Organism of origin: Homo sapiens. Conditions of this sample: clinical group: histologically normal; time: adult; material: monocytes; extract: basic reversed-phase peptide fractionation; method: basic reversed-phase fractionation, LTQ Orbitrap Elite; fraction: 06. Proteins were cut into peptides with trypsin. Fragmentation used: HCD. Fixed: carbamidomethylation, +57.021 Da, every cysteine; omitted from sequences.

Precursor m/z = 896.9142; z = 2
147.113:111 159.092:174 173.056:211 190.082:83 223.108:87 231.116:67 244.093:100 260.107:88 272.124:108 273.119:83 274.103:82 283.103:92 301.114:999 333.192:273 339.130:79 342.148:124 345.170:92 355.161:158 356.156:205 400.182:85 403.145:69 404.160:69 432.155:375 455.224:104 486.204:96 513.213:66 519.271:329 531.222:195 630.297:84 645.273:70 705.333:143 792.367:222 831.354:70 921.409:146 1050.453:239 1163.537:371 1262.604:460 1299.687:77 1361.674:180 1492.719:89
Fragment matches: y1 +K 147.113, y2 +W 333.192, y3 +W 519.271, y5 +GE 705.333, y6 +S 792.367, y7 +E 921.409, y8 +E 1050.453, y9 +L 1163.537, y10 +V 1262.604, y11 +V 1361.674, y12 +M 1492.719, b2 +GD 173.056, b3 +Q 301.114, b4 +M 432.155, b5 +V 531.222, b6 +V 630.297, b3-H2O 283.103, b5-H2O 513.213, a3 273.119, a4 404.160, internal MV 231.116, internal DQ 244.093, internal QM 260.107, internal ESG 274.103, internal EESG 403.145, Imm-W 159.092
Candidates:
- GDQMVVLEESGEWWK (prob. 0.99)
Modified residues: none | Calculated monoisotopic mass: 1791.8138 Da | Precursor error: +0.0 ppm | Explained intensity: 79% | Measured neutral mass: 1791.814 Da | Order taken from the database: G1-D2, G11-E12